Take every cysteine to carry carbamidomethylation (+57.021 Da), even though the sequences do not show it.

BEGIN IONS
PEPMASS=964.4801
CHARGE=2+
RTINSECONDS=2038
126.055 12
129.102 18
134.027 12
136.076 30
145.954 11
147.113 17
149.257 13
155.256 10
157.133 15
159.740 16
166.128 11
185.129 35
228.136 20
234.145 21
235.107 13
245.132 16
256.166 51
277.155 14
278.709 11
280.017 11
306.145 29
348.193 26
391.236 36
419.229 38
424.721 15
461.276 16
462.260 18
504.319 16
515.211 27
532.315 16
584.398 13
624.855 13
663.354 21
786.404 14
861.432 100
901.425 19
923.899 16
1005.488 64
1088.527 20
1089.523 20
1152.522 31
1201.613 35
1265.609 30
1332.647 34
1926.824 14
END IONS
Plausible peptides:
1) LAAYLMLM(+15.99)GSPSQSDISK (confidence 99%)
Modified residues: oxidation on M8
Molecular formula: C83H138N20O28S2
Theoretical neutral mass: 1926.9431 Da
Cleavages seen: 11 of 17
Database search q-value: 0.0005
Observed mass: 1926.946 Da
Assignments: y1-H2O 129.10; Imm-Y 136.08; y1 147.11; a2 157.13; b2 185.13; y2 234.15; internal AY 235.11; internal LM 245.13; b3 256.17; internal YL 277.16; internal AAY 306.15; internal AYL 348.19; a4 391.24; b4 419.23; y4 462.26; a5 504.32; internal PSQSD 515.21; b5 532.32; b6 663.35; y8 861.43; y10 1005.49; y11-CH4SO 1088.53; y11-CH4SO+i 1089.52; y11 1152.52; y12-CH4SO 1201.61; y12 1265.61; y13-CH4SO 1332.65

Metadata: Proteins were proteolysed with trypsin. Measured on Q Exactive.